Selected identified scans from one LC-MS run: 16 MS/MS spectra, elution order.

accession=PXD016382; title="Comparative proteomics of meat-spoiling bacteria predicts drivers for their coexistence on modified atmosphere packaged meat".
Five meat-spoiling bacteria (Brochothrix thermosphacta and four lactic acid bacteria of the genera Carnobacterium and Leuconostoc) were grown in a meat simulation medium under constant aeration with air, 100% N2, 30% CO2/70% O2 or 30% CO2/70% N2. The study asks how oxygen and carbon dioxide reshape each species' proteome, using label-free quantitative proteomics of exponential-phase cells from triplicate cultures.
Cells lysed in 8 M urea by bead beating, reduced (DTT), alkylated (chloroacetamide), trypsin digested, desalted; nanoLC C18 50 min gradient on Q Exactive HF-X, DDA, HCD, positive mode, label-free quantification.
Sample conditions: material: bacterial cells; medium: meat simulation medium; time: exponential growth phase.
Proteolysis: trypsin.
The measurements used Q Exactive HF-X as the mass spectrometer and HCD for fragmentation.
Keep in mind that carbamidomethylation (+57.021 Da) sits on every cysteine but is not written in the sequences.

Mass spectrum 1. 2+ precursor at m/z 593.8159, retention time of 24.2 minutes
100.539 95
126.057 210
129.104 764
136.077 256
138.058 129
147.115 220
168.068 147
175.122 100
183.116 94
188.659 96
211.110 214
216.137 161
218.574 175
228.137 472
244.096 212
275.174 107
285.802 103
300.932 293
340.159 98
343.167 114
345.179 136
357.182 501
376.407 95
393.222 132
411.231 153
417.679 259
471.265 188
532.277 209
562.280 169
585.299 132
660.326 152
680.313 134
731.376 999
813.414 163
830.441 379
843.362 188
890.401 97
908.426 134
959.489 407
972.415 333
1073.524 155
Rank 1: INEVAQQEQK
ID confidence: almost certain
Cleavages seen: 8 of 9; From protein: NlpC/P60 family protein (RAK27_11620, A0AAW9K0P7)
Marked peaks:
ion	m/z
y(1)-H2O	129.104
y(1)	147.115
b(2)-NH3	211.110
b(2)	228.137
internal-NE	244.096
y(2)	275.174
b(3)-NH3	340.159
internal-NEV	343.167
b(3)	357.182
y(4)	532.277
prec-NH3^2+	585.299
y(5)	660.326
y(6)	731.376
y(7)-NH3	813.414
y(7)	830.441
y(8)	959.489
y(9)	1073.524

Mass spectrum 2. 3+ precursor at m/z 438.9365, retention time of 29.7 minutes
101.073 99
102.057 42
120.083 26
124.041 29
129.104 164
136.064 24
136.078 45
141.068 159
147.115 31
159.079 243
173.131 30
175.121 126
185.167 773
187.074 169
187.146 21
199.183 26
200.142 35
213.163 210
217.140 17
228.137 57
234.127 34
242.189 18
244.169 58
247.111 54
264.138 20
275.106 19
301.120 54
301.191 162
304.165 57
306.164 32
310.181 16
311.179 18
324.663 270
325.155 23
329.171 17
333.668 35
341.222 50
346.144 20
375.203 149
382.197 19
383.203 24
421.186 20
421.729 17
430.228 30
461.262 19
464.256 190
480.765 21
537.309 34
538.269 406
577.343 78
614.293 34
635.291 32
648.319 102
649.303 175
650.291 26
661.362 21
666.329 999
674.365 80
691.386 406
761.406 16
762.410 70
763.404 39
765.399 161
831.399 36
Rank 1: LKLTQEEVAKR
ID confidence: highly likely
Cleavages seen: 3 of 10
Marked peaks:
ion	m/z
Q immonium	101.073
E immonium	102.057
y(1)	175.121
b(2)	242.189
y(7)-NH3^2+	421.729
y(8)^2+	480.765
y(9)^2+	537.309

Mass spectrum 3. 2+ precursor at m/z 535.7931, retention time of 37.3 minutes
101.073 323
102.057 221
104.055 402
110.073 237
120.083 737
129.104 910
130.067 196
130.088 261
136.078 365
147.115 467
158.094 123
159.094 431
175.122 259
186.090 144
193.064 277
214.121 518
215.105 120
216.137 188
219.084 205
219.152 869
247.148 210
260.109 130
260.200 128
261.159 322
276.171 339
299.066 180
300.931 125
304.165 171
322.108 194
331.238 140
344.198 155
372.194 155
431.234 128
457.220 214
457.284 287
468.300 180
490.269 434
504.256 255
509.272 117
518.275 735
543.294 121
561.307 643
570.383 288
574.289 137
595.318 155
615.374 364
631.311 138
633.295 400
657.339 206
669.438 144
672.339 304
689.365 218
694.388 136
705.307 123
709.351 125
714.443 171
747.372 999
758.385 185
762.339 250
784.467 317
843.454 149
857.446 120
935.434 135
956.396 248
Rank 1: VNVYLTSM(ox)K
ID confidence: highly likely
Cleavages seen: 4 of 8; From protein: RidA family protein (RAK27_12270, A0AAW9JVV9)
Marked peaks:
ion	m/z
M immonium	104.055
y(1)-H2O	129.104
y(1)-NH3	130.088
Y immonium	136.078
y(1)	147.115
b(2)	214.121
y(5)	595.318
y(6)-CH4SO	694.388
y(6)	758.385
Likely also present: SKQILVDMQATQNK (3+, m/z 535.29): b(2) 216.137, y(2) 261.159, b(3) 344.198, b(4) 457.284, y(4) 490.269, y(5) 561.307, b(6) 669.438, y(6) 689.365, b(7) 784.467, y(8) 935.434

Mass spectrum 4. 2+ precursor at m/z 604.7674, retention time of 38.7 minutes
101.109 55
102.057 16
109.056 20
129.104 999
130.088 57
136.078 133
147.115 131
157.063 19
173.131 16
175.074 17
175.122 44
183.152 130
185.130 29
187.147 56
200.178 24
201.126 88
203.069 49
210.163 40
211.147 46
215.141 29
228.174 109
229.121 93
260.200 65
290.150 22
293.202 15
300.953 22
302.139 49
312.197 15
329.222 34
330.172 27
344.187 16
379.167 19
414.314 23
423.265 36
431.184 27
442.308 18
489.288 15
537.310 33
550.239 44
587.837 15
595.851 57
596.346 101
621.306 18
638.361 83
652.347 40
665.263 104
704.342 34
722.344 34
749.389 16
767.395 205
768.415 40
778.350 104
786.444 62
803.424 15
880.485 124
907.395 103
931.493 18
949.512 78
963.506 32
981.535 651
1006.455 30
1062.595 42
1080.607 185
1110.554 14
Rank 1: SDVEIDMEDR
ID confidence: highly likely
Cleavages seen: 7 of 9; From protein: D-alanine aminotransferase (dat, A0AAW9K5R7)
Marked peaks:
ion	m/z
E immonium	102.057
a(2)	175.074
y(1)	175.122
b(2)	203.069
y(2)	290.150
b(3)	302.139
b(4)	431.184
y(4)	550.239
y(5)	665.263
y(6)	778.350
y(7)	907.395
y(8)	1006.455
Likely also present: KVTIETNYLK (2+, m/z 604.86): y(1) 147.115, b(2) 228.174, y(2) 260.200, b(3) 329.222, y(3) 423.265, b(4) 442.308, y(4) 537.310, y(5) 638.361, b(7) 786.444, y(7) 880.485, b(8) 949.512, y(8) 981.535, b(9) 1062.595, y(9) 1080.607

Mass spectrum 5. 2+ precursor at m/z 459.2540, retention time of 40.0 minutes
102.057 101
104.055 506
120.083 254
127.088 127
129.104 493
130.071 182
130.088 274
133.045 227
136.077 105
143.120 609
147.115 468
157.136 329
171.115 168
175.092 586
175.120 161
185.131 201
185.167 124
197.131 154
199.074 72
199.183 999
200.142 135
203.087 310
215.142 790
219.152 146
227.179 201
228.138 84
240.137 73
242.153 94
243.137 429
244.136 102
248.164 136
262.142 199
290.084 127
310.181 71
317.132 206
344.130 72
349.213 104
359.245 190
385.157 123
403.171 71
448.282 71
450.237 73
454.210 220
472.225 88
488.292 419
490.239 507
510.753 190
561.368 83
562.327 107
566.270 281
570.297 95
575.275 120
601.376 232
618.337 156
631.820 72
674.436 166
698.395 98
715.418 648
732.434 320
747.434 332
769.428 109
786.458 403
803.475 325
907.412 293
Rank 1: MANIELAR
ID confidence: almost certain
Cleavages seen: 6 of 7
Marked peaks:
ion	m/z
E immonium	102.057
M immonium	104.055
a(2)	175.092
y(1)	175.120
b(2)	203.087
b(3)	317.132
y(3)	359.245
y(4)	488.292
y(5)	601.376
y(6)-NH3	698.395
y(6)	715.418
y(7)-NH3	769.428
y(7)	786.458

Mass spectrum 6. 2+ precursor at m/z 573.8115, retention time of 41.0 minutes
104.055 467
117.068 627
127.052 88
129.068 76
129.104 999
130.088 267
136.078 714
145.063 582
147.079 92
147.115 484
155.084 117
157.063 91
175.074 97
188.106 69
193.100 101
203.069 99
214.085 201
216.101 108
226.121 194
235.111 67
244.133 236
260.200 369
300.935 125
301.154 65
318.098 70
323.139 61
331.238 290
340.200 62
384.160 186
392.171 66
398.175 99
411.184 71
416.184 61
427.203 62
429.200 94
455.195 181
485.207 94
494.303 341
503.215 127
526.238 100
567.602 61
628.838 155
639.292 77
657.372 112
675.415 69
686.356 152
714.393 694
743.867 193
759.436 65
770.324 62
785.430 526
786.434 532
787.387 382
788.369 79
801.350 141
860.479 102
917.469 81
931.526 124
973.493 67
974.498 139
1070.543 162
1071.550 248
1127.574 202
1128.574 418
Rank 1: NTATGILEEAK
ID confidence: highly likely
Cleavages seen: 4 of 10; From protein: Ribonuclease Y (rny, A0AAW9JNU4)
Marked peaks:
ion	m/z
y(1)-H2O	129.104
y(1)-NH3	130.088
y(1)	147.115
a(2)	188.106
b(2)	216.101
b(5)-H2O	427.203
y(7)	759.436
y(8)	860.479
y(9)	931.526
Likely also present: GSSDDKGPGMAGYYALK (3+, m/z 572.94): b(2) 145.063, y(2) 260.200, y(3) 331.238, y(4) 494.303, y(5) 657.372, y(6) 714.393, y(7) 785.430, b(9) 801.350, y(9) 973.493, y(10) 1070.543, y(11) 1127.574

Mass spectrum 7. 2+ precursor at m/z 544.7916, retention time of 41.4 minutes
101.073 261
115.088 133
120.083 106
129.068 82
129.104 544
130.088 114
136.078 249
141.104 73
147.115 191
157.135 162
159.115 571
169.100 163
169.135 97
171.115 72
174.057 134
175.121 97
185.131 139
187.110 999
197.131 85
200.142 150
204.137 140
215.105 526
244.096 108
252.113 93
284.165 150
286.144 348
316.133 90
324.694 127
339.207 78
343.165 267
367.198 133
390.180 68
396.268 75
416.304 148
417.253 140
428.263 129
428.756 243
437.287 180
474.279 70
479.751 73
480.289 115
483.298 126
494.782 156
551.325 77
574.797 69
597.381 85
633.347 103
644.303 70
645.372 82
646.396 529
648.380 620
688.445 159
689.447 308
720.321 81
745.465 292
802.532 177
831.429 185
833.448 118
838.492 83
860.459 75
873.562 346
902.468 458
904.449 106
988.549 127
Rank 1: SVAGEDILER
ID confidence: highly likely
Cleavages seen: 5 of 9; From protein: Transporter substrate-binding domain-containing protein (RAK27_00100, A0AAW9JKJ9)
Marked peaks:
ion	m/z
a(2)	159.115
b(2)-H2O	169.100
y(1)	175.121
b(2)	187.110
y(3)	417.253
y(5)	645.372
y(7)	831.429
y(8)	902.468

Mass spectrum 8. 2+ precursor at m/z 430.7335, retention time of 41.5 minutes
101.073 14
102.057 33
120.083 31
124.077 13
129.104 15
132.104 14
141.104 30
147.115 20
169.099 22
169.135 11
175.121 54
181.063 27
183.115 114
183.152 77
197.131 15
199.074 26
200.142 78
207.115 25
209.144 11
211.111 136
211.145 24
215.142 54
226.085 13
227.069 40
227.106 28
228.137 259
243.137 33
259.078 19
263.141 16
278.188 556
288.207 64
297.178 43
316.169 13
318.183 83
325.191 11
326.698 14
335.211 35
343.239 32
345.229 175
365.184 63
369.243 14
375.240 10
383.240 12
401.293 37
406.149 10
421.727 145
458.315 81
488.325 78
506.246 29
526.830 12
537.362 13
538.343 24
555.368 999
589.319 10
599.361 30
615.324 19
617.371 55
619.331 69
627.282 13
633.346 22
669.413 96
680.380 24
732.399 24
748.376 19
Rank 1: QDESLRL
ID confidence: highly likely
Cleavages seen: 6 of 6; From protein: Cation:proton antiporter (RAK27_02245, A0AAW9JM61)
Marked peaks:
ion	m/z
a(1)	101.073
E immonium	102.057
y(1)	132.104
b(2)-H2O	226.085
b(2)-NH3	227.069
y(2)	288.207
b(6)^2+	365.184
y(3)	401.293
prec-H2O^2+	421.727
y(4)	488.325
y(5)-H2O	599.361
y(5)	617.371
y(6)	732.399

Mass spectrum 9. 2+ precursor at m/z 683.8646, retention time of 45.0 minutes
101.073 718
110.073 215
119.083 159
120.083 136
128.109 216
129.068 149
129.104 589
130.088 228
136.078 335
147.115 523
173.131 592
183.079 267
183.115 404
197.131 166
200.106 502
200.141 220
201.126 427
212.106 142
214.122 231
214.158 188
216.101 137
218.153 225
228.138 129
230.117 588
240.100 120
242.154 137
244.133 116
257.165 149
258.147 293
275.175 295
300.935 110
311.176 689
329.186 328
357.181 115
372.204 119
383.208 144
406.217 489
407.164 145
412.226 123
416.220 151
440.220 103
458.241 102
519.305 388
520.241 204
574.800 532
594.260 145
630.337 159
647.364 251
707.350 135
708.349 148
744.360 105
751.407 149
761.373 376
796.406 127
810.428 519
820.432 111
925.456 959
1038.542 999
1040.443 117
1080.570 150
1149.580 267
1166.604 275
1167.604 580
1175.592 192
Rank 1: VTQLDYQLMQK
ID confidence: almost certain
Cleavages seen: 9 of 10; From protein: mRNA interferase (RAK27_03070, A0AAW9K1G9)
Marked peaks:
ion	m/z
Q immonium	101.073
y(1)-H2O	129.104
y(1)-NH3	130.088
Y immonium	136.078
y(1)	147.115
a(2)	173.131
b(2)-H2O	183.115
b(2)	201.126
internal-TQ-H2O	212.106
internal-QL-CO	214.158
internal-TQ	230.117
internal-QL	242.154
y(2)-H2O	257.165
y(2)-NH3	258.147
y(2)	275.175
b(3)-H2O	311.176
b(3)	329.186
internal-QLD	357.181
y(3)	406.217
internal-DYQ	407.164
y(4)	519.305
y(9)-H2O^2+	574.800
y(5)-NH3	630.337
y(5)	647.364
y(6)	810.428
y(7)	925.456
y(8)	1038.542
y(9)-NH3	1149.580
y(9)	1166.604

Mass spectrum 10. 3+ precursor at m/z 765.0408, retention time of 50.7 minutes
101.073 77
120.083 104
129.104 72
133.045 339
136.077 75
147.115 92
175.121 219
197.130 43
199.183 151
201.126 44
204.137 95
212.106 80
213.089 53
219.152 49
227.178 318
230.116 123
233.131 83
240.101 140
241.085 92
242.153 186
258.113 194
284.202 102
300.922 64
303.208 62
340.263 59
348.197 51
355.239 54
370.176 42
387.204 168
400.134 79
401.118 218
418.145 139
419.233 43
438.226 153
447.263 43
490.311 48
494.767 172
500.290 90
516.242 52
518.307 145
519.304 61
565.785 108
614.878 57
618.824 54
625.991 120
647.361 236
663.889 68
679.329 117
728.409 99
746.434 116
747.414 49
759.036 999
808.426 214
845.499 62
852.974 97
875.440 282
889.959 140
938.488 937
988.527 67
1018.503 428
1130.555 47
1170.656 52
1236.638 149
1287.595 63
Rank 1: QECPYCERPVEVVFIPDR
ID confidence: almost certain
Cleavages seen: 12 of 17; From protein: Uncharacterized protein (RAK27_09590, A0AAW9JZK4)
Marked peaks:
ion	m/z
a(1)	101.073
F immonium	120.083
C(cam) immonium	133.045
Y immonium	136.077
y(1)	175.121
internal-PV	197.130
internal-PD	213.089
a(2)	230.116
b(2)-H2O	240.101
b(2)-NH3	241.085
b(2)	258.113
y(3)-NH3	370.176
y(3)	387.204
b(3)-H2O	400.134
b(3)-NH3	401.118
b(3)	418.145
y(4)	500.290
y(15)^3+	625.991
y(5)	647.361
y(11)^2+	663.889
y(12)^2+	728.409
y(6)	746.434
prec-H2O^3+	759.036
y(13)^2+	808.426
y(7)	845.499
y(14)^2+	889.959
y(15)^2+	938.488
y(16)^2+	1018.503

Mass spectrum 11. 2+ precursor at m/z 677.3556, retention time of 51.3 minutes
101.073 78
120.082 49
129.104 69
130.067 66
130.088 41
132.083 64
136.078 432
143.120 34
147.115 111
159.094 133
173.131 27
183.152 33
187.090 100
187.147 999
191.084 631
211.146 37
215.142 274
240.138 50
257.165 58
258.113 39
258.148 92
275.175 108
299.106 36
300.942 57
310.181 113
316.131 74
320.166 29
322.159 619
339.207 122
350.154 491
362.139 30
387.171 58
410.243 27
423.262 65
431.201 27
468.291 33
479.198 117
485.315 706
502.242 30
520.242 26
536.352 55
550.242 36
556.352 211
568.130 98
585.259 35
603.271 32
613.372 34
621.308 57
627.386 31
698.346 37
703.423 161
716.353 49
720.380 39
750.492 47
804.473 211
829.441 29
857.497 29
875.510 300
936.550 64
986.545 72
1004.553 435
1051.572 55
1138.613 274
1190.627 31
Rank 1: YWEATFAPIQK
ID confidence: almost certain
Cleavages seen: 9 of 10; From protein: asparagine synthase (glutamine-hydrolyzing) (asnB, A0AAW9JPU1)
Marked peaks:
ion	m/z
Q immonium	101.073
F immonium	120.082
y(1)-H2O	129.104
y(1)-NH3	130.088
Y immonium	136.078
y(1)	147.115
W immonium	159.094
internal-PI-CO	183.152
internal-PI	211.146
y(2)-H2O	257.165
y(2)-NH3	258.148
y(2)	275.175
internal-WE	316.131
internal-ATF	320.166
a(2)	322.159
internal-PIQ	339.207
b(2)	350.154
internal-WEA	387.171
internal-APIQ	410.243
y(4)-NH3	468.291
b(3)	479.198
y(4)	485.315
b(4)	550.242
y(5)	556.352
y(6)	703.423
y(7)	804.473
y(8)-H2O	857.497
y(8)	875.510
y(9)-H2O	986.545
y(9)	1004.553
y(10)	1190.627
Likely also present: TLSDGETLLIYK (2+, m/z 676.88): b(2) 215.142, y(2) 310.181, y(4) 536.352, b(6) 603.271, y(8) 936.550, y(10) 1138.613

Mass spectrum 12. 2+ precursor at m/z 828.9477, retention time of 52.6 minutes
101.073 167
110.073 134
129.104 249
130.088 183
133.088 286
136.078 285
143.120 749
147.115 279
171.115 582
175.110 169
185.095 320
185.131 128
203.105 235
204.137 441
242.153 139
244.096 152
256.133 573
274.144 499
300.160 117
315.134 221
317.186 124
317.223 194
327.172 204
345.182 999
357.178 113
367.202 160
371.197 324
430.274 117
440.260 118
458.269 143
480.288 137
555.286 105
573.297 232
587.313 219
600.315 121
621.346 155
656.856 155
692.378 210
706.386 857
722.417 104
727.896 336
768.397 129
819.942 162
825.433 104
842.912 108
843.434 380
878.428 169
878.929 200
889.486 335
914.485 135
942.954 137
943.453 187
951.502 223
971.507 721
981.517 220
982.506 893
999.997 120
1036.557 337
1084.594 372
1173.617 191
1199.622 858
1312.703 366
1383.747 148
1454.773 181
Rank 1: ALADLHFGEIATVSGR
ID confidence: highly likely
Cleavages seen: 6 of 15; From protein: 2,3-bisphosphoglycerate-independent phosphoglycerate mutase (gpmI, A0AAW9K1F3)
Marked peaks:
ion	m/z
H immonium	110.073
b(2)	185.131
b(4)	371.197
y(11)^2+	587.313
b(6)	621.346
prec-H2O^2+	819.942
b(8)	825.433
y(9)	889.486
y(10)	1036.557
y(11)	1173.617
y(14)-H2O	1454.773

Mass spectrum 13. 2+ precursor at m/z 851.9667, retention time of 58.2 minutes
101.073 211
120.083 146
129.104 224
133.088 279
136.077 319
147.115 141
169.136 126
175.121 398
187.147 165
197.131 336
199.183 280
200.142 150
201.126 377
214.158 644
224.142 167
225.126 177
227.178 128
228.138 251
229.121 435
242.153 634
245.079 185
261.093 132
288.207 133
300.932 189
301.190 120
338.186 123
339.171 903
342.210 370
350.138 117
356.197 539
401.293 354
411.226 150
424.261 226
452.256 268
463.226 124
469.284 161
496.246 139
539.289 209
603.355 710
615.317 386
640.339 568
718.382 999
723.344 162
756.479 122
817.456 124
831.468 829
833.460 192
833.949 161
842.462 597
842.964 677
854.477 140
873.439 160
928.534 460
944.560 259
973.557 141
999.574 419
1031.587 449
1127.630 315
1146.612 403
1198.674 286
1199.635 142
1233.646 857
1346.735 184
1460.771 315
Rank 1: LLDYAQAGDNIGALLR
ID confidence: highly likely
Cleavages seen: 10 of 15
Marked peaks:
ion	m/z
Q immonium	101.073
Y immonium	136.077
y(1)	175.121
a(2)	199.183
b(2)	227.178
internal-IGA	242.153
y(2)	288.207
b(3)	342.210
internal-DYA	350.138
internal-NIGA	356.197
y(3)	401.293
internal-LDYA	463.226
y(7)	756.479
prec-H2O^2+	842.964
y(8)-NH3	854.477
y(9)	928.534
y(10)	999.574
y(11)	1127.630
y(12)	1198.674

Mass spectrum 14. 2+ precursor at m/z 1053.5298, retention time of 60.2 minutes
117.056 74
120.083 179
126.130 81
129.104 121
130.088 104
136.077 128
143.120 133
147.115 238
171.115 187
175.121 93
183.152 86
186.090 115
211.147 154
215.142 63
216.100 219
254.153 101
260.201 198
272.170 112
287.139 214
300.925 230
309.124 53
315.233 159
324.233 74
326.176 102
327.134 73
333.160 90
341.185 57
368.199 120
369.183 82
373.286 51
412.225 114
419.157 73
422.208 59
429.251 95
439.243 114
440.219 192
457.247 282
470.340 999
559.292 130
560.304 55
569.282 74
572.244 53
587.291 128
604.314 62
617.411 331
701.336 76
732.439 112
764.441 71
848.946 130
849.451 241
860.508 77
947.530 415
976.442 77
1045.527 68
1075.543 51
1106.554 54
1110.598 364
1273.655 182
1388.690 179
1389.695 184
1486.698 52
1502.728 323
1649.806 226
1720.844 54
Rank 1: GLTNAFNDYYSQDFPLIK
ID confidence: almost certain
Cleavages seen: 14 of 17; From protein: Abortive phage infection protein (BN424_mp0014, A0A1Z5AWY3)
Marked peaks:
ion	m/z
F immonium	120.083
y(1)-H2O	129.104
y(1)-NH3	130.088
Y immonium	136.077
a(2)	143.120
y(1)	147.115
b(2)	171.115
internal-PL-CO	183.152
internal-NA	186.090
internal-PL	211.147
internal-LT	215.142
internal-TN	216.100
b(3)-H2O	254.153
y(2)	260.201
internal-TNA	287.139
internal-PLI	324.233
internal-NAF	333.160
b(4)-H2O	368.199
b(4)-NH3	369.183
y(3)	373.286
a(5)	429.251
b(5)-NH3	440.219
b(5)	457.247
y(4)	470.340
b(6)-NH3	587.291
b(6)	604.314
y(5)	617.411
b(7)-NH3	701.336
y(6)	732.439
y(8)	947.530
y(9)	1110.598
y(10)	1273.655
y(11)	1388.690
y(11) M+1	1389.695
y(12)	1502.728
y(13)	1649.806
y(14)	1720.844

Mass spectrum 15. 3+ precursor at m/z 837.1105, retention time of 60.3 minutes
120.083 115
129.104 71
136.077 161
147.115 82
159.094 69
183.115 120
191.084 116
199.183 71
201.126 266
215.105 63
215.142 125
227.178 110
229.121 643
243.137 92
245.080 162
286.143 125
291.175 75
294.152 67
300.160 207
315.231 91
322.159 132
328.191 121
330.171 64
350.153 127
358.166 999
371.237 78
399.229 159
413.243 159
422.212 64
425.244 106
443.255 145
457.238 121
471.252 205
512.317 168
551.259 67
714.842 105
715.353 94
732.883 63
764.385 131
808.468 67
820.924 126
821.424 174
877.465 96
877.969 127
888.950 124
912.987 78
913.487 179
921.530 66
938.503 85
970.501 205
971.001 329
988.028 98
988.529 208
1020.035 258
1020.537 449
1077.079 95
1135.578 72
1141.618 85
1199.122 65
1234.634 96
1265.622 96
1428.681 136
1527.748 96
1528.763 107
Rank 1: LDEIVDALIVYDQTEKLEQM(ox)K
ID confidence: almost certain
Cleavages seen: 14 of 20; From protein: Peptide chain release factor 1 (prfA, A0AAW9K1R5)
Marked peaks:
ion	m/z
y(1)-H2O	129.104
Y immonium	136.077
y(1)	147.115
internal-LI-CO	199.183
a(2)	201.126
internal-VD	215.105
internal-EI-CO	215.142
internal-LI	227.178
b(2)	229.121
internal-EI	243.137
internal-DE	245.080
internal-VDA	286.143
y(2)	294.152
internal-DAL	300.160
internal-IVD	328.191
a(3)	330.171
b(3)	358.166
internal-EKL	371.237
internal-IVDA	399.229
internal-DALI	413.243
y(3)	422.212
a(4)	443.255
internal-DEIV	457.238
b(4)	471.252
y(4)	551.259
y(11)^2+	714.842
y(12)^2+	764.385
y(13)^2+	820.924
y(13)^2+ M+1	821.424
y(14)^2+	877.465
y(14)^2+ M+1	877.969
y(15)^2+	912.987
y(16)-CH4SO^2+	938.503
y(16)^2+	970.501
y(16)^2+ M+1	971.001
y(17)^2+	1020.035
y(17)^2+ M+1	1020.537
y(10)	1265.622
y(11)	1428.681
y(12)	1527.748
y(12) M+1	1528.763

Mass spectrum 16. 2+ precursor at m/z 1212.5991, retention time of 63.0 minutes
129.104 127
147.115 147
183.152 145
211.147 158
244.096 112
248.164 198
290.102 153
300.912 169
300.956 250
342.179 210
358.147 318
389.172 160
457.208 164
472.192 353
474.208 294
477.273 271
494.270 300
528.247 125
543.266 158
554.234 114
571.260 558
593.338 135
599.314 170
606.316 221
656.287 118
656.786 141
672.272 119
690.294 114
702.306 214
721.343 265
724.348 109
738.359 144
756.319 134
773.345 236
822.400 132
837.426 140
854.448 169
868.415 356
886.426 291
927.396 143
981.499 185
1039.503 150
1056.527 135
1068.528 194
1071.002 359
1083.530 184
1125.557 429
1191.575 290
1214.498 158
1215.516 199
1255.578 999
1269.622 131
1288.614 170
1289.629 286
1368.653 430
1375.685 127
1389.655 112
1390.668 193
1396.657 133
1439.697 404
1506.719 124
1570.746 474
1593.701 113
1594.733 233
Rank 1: LGIPMENVMAIGDNFNDVSM(ox)LK
ID confidence: highly likely
Cleavages seen: 10 of 21; From protein: Cof-type HAD-IIB family hydrolase (RAK27_02875, A0AAW9JQ36)
Marked peaks:
ion	m/z
y(1)-H2O	129.104
y(1)	147.115
internal-PME	358.147
internal-PMEN	472.192
internal-MENV	474.208
y(4)	494.270
internal-PMENV	571.260
y(5)	593.338
internal-PMENVM	702.306
b(7)-NH3	738.359
y(7)	822.400
b(8)-NH3	837.426
b(8)	854.448
b(10)-NH3	1039.503
b(10)	1056.527
y(19)^2+	1071.002
y(9)	1083.530
y(11)-CH4SO	1191.575
y(11)	1255.578
y(12)	1368.653
y(13)	1439.697
y(14)	1570.746